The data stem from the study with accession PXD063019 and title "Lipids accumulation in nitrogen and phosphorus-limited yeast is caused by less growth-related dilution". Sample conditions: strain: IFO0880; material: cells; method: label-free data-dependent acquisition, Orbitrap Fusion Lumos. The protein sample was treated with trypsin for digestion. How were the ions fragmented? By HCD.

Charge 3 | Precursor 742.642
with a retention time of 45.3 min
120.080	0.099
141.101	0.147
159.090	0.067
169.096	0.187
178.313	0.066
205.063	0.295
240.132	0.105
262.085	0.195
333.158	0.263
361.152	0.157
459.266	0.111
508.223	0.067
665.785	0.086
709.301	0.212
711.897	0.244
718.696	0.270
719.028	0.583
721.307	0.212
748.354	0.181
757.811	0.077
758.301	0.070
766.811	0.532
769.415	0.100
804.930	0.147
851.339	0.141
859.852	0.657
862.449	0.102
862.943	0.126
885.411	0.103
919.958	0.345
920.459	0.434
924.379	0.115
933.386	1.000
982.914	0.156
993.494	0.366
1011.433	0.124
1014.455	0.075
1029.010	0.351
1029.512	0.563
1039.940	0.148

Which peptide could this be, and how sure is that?
M[+15.9949]GGVFWDSSNDEHSSDNAVR
Match probability: 99%

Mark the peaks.
F immonium	120.08
W immonium	159.09
b2	205.06
b3	262.09
a4	333.16
b4	361.15
y4	459.27
b5	508.22
y12 2+	665.79
y13 2+	709.30
prec-CH4SO 3+	721.31
y7	748.35
y14-H2O 2+	757.81
y14-NH3 2+	758.30
y14 2+	766.81
y15-NH3 2+	851.34
y15 2+	859.85
y8	885.41
y16-H2O 2+	924.38
y16 2+	933.39
y17 2+	982.91
y18 2+	1011.43
y9	1014.46
y19 2+	1039.94

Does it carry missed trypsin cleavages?
No, none.

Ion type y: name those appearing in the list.
y4, y7, y8, y9, y12, y13, y14, y15, y16, y17, y18 and y19.

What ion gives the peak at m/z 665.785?
The signal at m/z 665.785 corresponds to y12 2+, namely the last 12 residues (SNDEHSSDNAVR), charge 2+.

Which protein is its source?
Lysophospholipase NTE1 (RHTO0S_08e05864g, A0A061B7F0, Rhodotorula toruloides), residues 629 to 648 (not unique: other genes encoding it, 3).